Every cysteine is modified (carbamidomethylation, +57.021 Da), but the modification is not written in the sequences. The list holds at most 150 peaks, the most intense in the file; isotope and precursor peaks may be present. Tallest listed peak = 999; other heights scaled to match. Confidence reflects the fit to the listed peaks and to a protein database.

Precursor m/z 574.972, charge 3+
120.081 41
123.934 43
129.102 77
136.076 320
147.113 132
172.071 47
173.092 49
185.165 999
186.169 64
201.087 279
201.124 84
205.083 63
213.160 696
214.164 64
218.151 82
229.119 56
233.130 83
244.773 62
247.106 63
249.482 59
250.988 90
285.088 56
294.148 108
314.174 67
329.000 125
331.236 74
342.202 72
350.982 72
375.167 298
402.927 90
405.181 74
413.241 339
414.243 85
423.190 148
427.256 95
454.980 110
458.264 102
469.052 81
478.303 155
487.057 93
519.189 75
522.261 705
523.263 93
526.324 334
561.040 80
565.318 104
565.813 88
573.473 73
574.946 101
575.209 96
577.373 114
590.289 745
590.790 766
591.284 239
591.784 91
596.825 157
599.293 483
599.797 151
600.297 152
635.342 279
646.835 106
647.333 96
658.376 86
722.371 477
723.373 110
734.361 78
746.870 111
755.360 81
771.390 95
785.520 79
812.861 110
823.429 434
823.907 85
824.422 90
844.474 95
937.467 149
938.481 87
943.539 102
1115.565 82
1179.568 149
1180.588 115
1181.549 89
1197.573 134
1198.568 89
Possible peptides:
1. LVEALPYNTSLVEM[Oxidation]K (secure)
Calculated monoisotopic mass: 1721.8910 Da
Bonds covered: 12 of 14
From protein: Tropomodulin-1 (TMOD1, P28289)
Species: Homo sapiens
Neutral mass: 1721.894 Da
Fragment matches: [(147.113, "y1"), (294.148, "y2"), (423.190, "y3"), (522.261, "y4"), (635.342, "y5"), (722.371, "y6"), (823.429, "y7"), (937.467, "y8"), (1197.573, "y10"), (599.293, "y10^2"), (213.160, "b2"), (342.202, "b3"), (413.241, "b4"), (526.324, "b5"), (129.102, "y1-H2O"), (405.181, "y3-H2O"), (658.376, "y6-CH4SO"), (1179.568, "y10-H2O"), (590.289, "y10-H2O^2"), (590.790, "y10-NH3^2"), (646.835, "y11-H2O^2"), (746.870, "y13-H2O^2"), (185.165, "a2"), (173.092, "internal EA-CO"), (201.087, "internal EA"), (201.124, "internal SL"), (229.119, "internal VE"), (375.167, "internal PYN"), (136.076, "immonium Y"), (186.169, "a2 iso1"), (214.164, "b2 iso1"), (414.243, "b4 iso1"), (523.263, "y4 iso1"), (599.797, "y10^2 iso1"), (600.297, "y10^2 iso2"), (647.333, "y11-H2O^2 iso1"), (723.373, "y6 iso1"), (1198.568, "y10 iso1")]

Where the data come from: Material from Homo sapiens was analysed. The protease used was trypsin. Precursor fragmentation: HCD.